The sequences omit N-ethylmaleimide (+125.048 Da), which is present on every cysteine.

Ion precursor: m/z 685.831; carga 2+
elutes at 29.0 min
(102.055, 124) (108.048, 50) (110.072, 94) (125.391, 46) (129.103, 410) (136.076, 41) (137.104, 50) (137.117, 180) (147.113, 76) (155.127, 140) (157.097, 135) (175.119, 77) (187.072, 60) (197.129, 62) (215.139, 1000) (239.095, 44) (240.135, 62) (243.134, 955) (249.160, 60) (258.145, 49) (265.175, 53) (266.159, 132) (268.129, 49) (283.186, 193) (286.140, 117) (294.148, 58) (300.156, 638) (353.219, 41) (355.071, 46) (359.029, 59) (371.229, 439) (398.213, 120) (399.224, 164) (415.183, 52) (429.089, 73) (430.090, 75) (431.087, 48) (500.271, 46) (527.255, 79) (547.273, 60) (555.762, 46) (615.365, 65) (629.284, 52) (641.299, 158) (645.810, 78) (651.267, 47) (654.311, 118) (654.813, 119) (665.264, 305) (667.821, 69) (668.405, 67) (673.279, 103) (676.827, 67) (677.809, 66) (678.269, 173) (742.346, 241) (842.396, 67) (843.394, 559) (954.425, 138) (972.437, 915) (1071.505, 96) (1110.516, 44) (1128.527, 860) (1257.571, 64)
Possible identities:
#1 LEGVETTNEDQK[+8.0142] | very high, 99%
Chemical formula: C49[13C]6H91N13[15N]2O25; Cleavages seen: 11 of 11; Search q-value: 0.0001; Taxon: Drosophila melanogaster; Measured neutral mass: 1369.647 Da
Identified fragments:
* 215.139 = a2
* 243.134 = b2
* 972.437 = y8
* 1128.527 = y10
* 300.156 = b3
* 843.394 = y7
* 371.229 = a4
* 129.103 = int. GV-CO
* 742.346 = y6
* 283.186 = y2
* 137.117 = y1-H2O
* 399.224 = b4
* 641.299 = y5
* 155.127 = y1
* 954.425 = y8-H2O
* 157.097 = int. GV
* 266.159 = y2-NH3
* 102.055 = imm. E
* 398.213 = y3
* 286.140 = int. EGV
* 1071.505 = y9
* 527.255 = y4
* 676.827 = precursor-H2O 2+
* 1257.571 = y11
* 187.072 = int. EG
* 265.175 = y2-H2O
* 629.284 = y11 2+
* 415.183 = int. EGVE
* 268.129 = int. EGV-H2O
* 555.762 = y10-H2O 2+
* 1110.516 = y10-H2O

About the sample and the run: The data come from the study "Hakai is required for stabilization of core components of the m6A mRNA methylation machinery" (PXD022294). Sample species: Drosophila melanogaster. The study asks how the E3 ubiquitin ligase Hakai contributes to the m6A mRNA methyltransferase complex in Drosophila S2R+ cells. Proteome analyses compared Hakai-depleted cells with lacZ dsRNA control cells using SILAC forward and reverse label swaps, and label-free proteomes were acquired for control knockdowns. Sample details: strain: S2R+; material: cells; silac mix: Hakai knockdown (heavy) vs lacZ control knockdown (light), forward. Proteins were cut into peptides with trypsin. Measured on Q Exactive Plus (HCD).